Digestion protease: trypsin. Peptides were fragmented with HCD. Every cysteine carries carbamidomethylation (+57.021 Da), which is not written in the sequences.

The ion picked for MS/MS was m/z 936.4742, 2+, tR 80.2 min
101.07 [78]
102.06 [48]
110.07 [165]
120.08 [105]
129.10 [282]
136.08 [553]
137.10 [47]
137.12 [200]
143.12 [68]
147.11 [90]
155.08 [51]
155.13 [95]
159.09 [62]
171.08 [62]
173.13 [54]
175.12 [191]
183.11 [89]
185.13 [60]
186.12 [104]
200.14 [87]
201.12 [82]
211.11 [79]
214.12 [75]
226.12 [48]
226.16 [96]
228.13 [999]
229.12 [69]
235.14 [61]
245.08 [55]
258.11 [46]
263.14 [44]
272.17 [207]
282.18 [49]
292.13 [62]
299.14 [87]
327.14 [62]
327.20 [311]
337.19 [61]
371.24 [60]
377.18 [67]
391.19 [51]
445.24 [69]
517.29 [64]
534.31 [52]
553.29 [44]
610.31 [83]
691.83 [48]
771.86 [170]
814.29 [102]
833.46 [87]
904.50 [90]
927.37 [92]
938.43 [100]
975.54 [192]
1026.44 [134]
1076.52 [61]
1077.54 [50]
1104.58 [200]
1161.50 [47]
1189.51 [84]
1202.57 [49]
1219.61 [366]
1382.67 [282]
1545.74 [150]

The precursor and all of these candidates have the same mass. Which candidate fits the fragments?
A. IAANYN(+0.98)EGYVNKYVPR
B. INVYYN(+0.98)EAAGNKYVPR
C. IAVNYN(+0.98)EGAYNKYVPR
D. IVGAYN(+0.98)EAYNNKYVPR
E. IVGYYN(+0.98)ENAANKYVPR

The answer is B.

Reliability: 0.99
Peak labels: 102.06 (imm(E)), 136.08 (imm(Y)), 175.12 (y1), 186.12 (NV-CO internal), 200.14 (a2), 211.11 (b2-NH3), 214.12 (NV internal), 228.13 (b2), 235.14 (VY-CO internal), 245.08 (N(+0.98)E internal), 263.14 (VY internal), 272.17 (y2), 299.14 (YY-CO internal), 327.14 (YY internal), 327.20 (b3), 371.24 (y3), 377.18 (NVY internal), 534.31 (y4), 610.31 (y11^2), 691.83 (y12^2), 833.46 (y7), 904.50 (y8), 975.54 (y9), 1104.58 (y10), 1202.57 (y11-NH3), 1219.61 (y11), 1382.67 (y12), 1545.74 (y13)